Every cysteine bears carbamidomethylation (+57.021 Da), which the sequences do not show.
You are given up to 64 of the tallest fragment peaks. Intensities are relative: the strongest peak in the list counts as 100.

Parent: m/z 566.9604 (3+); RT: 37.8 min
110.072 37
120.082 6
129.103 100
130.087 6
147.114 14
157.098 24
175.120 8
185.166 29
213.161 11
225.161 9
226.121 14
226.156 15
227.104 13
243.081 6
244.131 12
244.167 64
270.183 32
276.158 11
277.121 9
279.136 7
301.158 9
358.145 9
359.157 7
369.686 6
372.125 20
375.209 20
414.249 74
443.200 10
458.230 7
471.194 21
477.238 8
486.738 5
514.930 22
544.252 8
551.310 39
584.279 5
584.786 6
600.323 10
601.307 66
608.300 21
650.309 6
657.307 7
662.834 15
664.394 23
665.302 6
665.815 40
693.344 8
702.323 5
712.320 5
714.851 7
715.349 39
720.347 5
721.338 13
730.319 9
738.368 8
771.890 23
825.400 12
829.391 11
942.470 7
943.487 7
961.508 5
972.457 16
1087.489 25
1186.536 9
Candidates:
1. GVIVDKDFSHPQ(deam)MPK (99%)
Elemental formula: C76H119N19O23S
Intensity explained: 67%
Protein match: T-complex protein 1 subunit epsilon (CCT5, P48643)
Location: 227-241
Order not shown by the fragments: G1-V2, P11-Q12
Explained peaks:
110.072 37 imm(H)
120.082 6 imm(F)
129.103 100 a(2)
130.087 6 y(1)-NH3
147.114 14 y(1)
157.098 24 b(2)
175.120 8 none
185.166 29 internal VI-CO
213.161 11 internal VI
225.161 9 none
226.121 14 none
226.156 15 y(2)-H2O
227.104 13 internal PQ(deam)
243.081 6 none
244.131 12 internal DK
244.167 64 y(2)
270.183 32 b(3)
276.158 11 none
277.121 9 none
279.136 7 none
301.158 9 y(5) 2+
358.145 9 internal PQ(deam)M
359.157 7 internal DKD
369.686 6 y(6) 2+
372.125 20 none
375.209 20 y(3)
414.249 74 none
443.200 10 none
458.230 7 internal VDKD
471.194 21 none
477.238 8 y(12) 3+
486.738 5 y(8) 2+
514.930 22 y(13) 3+
544.252 8 y(9) 2+
551.310 39 none
584.279 5 y(5)-NH3
584.786 6 none
600.323 10 none
601.307 66 y(5)
608.300 21 y(10) 2+
650.309 6 none
657.307 7 y(11)-NH3 2+
662.834 15 b(12) 2+
664.394 23 none
665.302 6 none
665.815 40 y(11) 2+
693.344 8 none
702.323 5 none
712.320 5 none
714.851 7 none
715.349 39 y(12) 2+
720.347 5 none
721.338 13 y(6)-NH3
730.319 9 none
738.368 8 y(6)
771.890 23 y(13) 2+
825.400 12 y(7)
829.391 11 none
942.470 7 none
943.487 7 b(9)-H2O
961.508 5 b(9)
972.457 16 none
1087.489 25 y(9)
1186.536 9 none

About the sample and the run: Sample source (organism): Homo sapiens. Protease used: trypsin. Peptide fragmentation: HCD.